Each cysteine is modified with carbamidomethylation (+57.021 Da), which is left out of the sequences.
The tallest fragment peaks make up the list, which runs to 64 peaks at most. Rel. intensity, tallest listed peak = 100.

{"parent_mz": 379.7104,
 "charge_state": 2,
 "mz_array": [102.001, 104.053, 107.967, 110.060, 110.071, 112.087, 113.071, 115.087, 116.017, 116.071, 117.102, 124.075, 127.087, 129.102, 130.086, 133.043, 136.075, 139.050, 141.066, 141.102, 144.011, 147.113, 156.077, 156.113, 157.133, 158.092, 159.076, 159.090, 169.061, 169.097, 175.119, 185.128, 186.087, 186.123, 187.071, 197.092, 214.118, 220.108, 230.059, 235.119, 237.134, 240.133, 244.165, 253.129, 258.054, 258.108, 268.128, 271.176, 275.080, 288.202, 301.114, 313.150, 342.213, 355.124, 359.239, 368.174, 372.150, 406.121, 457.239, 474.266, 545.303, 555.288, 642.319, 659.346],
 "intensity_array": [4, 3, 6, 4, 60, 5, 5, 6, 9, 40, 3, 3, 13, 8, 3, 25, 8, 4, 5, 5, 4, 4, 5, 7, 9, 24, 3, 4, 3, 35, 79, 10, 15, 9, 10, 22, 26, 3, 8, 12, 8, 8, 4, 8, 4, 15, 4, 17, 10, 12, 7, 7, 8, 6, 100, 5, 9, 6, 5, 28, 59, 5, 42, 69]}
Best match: VNADALR [99%]
Elemental formula: C31H55N11O11 | Share of listed intensity explained: 61% | Bonds covered: 6 of 6 | Protein: Apolipoprotein A-I (Apoa1, P04639) | Location: 173-179 | Taxon: Rattus norvegicus | Measured neutral mass: 757.406 Da
Ions assigned: 112.087 (immonium R-NH3), 157.133 (int AL-CO), 158.092 (y(1)-NH3), 159.076 (int AD-CO), 175.119 (y(1)), 185.128 (int AL), 186.087 (int NA), 186.123 (a(2)), 187.071 (int AD), 197.092 (b(2)-NH3), 214.118 (b(2)), 258.108 (int ADA), 268.128 (b(3)-NH3), 271.176 (y(2)-NH3), 288.202 (y(2)), 301.114 (int NAD), 342.213 (y(3)-NH3), 359.239 (y(3)), 372.150 (int NADA), 457.239 (y(4)-NH3), 474.266 (y(4)), 545.303 (y(5)), 642.319 (y(6)-NH3), 659.346 (y(6))

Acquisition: The analysed material came from Rattus norvegicus. The protease used was trypsin.